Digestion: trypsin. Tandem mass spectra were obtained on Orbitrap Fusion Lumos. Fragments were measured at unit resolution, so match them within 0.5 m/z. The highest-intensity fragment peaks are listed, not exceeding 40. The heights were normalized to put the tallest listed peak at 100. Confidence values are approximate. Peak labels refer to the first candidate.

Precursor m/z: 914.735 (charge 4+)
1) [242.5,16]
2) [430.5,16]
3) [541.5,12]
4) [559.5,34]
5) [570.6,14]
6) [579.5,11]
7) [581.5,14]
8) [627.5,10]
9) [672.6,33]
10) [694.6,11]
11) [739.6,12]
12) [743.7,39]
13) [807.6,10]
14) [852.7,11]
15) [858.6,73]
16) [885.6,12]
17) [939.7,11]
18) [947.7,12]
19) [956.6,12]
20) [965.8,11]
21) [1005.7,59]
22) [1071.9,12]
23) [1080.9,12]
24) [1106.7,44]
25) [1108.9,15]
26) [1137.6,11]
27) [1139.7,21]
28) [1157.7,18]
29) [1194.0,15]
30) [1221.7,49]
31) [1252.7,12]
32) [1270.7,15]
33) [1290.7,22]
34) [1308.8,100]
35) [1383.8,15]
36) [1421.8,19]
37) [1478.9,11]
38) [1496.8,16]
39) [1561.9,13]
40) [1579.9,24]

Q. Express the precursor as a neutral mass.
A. 3654.911 Da, obtained as 4 × (m/z − 1.00728).

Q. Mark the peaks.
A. b2 242.5, y4 430.5, b5 541.5, y5 559.5, b12++ 579.5, y6 672.6, b7-H2O 739.6, y7 743.7, b17-H2O++ 852.7, y8 858.6, b9 885.6, b10-NH3 939.7, b10 956.6, y9 1005.7, y20-H2O++ 1071.9, y20++ 1080.9, y10 1106.7, y21++ 1137.6, b12-H2O 1139.7, b12 1157.7, y22++ 1194.0, y11 1221.7, b13-H2O 1252.7, b13 1270.7, y12-H2O 1290.7, y12 1308.8, b14 1383.8, y13 1421.8, b15-H2O 1478.9, b15 1496.8, y15-H2O 1561.9, y15 1579.9

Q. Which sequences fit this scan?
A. LQEGIDTGAANSILIKPNQIGTLSDTFDAIELAAR
Match probability: 99%

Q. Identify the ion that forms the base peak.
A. m/z 1308.8 is due to y12, that is, the last 12 residues (SDTFDAIELAAR), charge 1+.

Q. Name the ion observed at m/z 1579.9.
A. The peak at m/z 1579.9 belongs to y15, i.e. the last 15 residues (GTLSDTFDAIELAAR), charge 1+.